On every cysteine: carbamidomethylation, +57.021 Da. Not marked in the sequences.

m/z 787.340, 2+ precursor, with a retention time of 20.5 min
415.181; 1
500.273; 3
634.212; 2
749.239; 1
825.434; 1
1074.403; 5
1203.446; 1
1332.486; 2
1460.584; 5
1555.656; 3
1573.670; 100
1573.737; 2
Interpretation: IKEEPLDDEY[+79.9663]DK [0.99]
Calculated monoisotopic mass: 1572.6597 Da
Explained intensity: 95%
Bonds covered: 6 of 11
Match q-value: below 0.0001
From protein: Zinc finger MYM-type protein 4 (ZMYM4, Q5VZL5)
Residues: 249-260
What each peak is: 500.273 b4, 634.212 y4, 749.239 y5, 825.434 b7, 1074.403 y8, 1203.446 y9, 1332.486 y10, 1460.584 y11, 1573.670 precursor

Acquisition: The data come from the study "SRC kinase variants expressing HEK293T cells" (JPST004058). The sample was sourced from Homo sapiens. Sample conditions: strain: HEK293T; material: cell lysate; extract: TiO2 phosphopeptide enrichment. Proteins were proteolysed with trypsin.